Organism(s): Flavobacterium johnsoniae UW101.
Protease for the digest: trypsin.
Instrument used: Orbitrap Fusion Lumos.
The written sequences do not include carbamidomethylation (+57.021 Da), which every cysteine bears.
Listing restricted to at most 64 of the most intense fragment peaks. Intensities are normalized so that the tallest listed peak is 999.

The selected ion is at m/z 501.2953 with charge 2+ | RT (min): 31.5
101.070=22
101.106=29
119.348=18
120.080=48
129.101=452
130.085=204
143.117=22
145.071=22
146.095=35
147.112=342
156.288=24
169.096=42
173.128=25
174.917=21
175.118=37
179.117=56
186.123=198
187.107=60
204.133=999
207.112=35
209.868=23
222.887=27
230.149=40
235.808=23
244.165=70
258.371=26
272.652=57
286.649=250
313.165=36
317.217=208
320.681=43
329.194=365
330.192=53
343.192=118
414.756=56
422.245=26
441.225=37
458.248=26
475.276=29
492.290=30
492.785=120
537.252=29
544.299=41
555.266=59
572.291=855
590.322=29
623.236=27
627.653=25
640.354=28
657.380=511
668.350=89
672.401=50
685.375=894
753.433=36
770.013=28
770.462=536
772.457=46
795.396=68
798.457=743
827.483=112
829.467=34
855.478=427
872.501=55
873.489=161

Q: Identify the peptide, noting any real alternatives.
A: [Delta:H(2)C(2)]-FRQNLLGK
How sure: 90%

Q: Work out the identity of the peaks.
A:
101.070 imm(Q)
101.106 imm(K)
120.080 imm(F)
129.101 y1-H2O
130.085 y1-NH3
146.095 a1
147.112 y1
186.123 y2-H2O
187.107 y2-NH3
204.133 y2
286.649 b4^2
313.165 b2-NH3
317.217 y3
330.192 b2
343.192 b5^2
414.756 y7^2
441.225 b3-NH3
458.248 b3
492.290 precursor-H2O^2
492.785 precursor-NH3^2
544.299 a4
555.266 b4-NH3
572.291 b4
657.380 a5
668.350 b5-NH3
672.401 y6
685.375 b5
770.462 a6
798.457 b6
827.483 a7
855.478 b7

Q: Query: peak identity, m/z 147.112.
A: Peak at m/z 147.112, assigned y1: the last residue (K), charge 1+.

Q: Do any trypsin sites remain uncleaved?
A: Number missed: 1, directly after R2.

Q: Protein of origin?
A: DNA-directed RNA polymerase subunit beta' (rpoC, A5FIJ4), residues 359 to 366.